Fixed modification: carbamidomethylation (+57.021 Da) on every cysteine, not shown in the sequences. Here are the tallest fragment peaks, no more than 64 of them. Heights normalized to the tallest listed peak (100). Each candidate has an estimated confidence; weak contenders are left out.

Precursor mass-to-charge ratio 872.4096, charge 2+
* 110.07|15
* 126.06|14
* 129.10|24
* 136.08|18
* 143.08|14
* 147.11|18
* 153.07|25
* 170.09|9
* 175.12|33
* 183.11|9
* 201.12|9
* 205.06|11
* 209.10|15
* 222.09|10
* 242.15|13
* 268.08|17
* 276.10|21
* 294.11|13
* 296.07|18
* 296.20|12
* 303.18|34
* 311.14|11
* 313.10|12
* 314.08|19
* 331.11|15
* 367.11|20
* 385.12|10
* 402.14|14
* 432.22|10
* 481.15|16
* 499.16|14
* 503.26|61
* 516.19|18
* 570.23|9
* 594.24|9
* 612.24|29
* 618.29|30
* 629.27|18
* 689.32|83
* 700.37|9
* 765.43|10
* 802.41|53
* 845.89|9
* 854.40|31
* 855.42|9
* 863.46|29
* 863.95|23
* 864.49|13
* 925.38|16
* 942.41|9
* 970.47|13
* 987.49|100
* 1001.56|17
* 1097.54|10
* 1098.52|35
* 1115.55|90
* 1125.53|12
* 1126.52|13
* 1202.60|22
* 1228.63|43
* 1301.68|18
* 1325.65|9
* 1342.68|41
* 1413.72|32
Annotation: 175.12 is y1; 303.18 is y2; 432.22 is y3; 503.26 is y4; 618.29 is y5; 689.32 is y6; 802.41 is y7; 987.49 is y9; 1115.55 is y10; 1228.63 is y11; 1342.68 is y12; 1413.72 is y13; 331.11 is b2; 402.14 is b3; 516.19 is b4; 629.27 is b5; 942.41 is b8; 970.47 is y9-NH3; 1097.54 is y10-H2O; 1098.52 is y10-NH3; 1325.65 is y12-NH3; 313.10 is b2-H2O; 314.08 is b2-NH3; 385.12 is b3-NH3; 499.16 is b4-NH3; 612.24 is b5-NH3; 925.38 is b8-NH3; 143.08 is a1; 242.15 is internal LQ
Putative peptide: (+42.01)-QCANLQNAIADAEQR
How sure: low

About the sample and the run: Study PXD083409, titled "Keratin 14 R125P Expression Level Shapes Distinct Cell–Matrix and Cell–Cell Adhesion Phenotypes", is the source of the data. The sample material stems from Homo sapiens. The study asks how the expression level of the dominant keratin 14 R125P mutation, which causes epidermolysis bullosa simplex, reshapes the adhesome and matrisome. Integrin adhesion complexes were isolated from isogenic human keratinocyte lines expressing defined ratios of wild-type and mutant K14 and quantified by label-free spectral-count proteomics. The sample: material: integrin adhesion complexes from keratinocytes; time: 72 h culture; extract: DTBP-crosslinked integrin adhesion complex isolation, in-gel trypsin digestion. Protein digestion was performed with trypsin. Source instrument: Q Exactive HF.